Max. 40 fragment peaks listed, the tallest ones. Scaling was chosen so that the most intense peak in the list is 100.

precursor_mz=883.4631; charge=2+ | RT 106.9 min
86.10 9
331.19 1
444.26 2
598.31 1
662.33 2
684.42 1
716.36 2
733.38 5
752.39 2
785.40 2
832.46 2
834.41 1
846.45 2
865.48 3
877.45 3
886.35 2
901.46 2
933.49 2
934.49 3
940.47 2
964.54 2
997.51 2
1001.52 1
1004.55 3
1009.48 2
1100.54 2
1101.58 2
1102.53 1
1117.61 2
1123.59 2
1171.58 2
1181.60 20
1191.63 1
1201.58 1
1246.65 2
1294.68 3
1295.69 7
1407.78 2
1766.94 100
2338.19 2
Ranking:
1. GMGLLLGC(cam)VLSDAFKGK (low)
2. GMGLLIGC(cam)VLSDAFKGK (low)
The sequence fits with Ile and with Leu.
Precursor neutral mass: 1764.912 Da
Peak assignments for the first candidate:
imm. L/I: 86.10
y(7): 752.39
y(16)-NH3 2+: 846.45
y(8): 865.48
b(9): 901.46
y(9): 964.54
b(11): 1101.58
y(11): 1181.60
y(12): 1294.68
y(13): 1407.78

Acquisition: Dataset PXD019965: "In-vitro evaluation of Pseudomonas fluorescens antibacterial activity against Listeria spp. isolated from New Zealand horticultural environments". The origin of the sample is Pseudomonas fluorescens. For digestion, trypsin was used. What were the spectra measured on? TripleTOF 6600.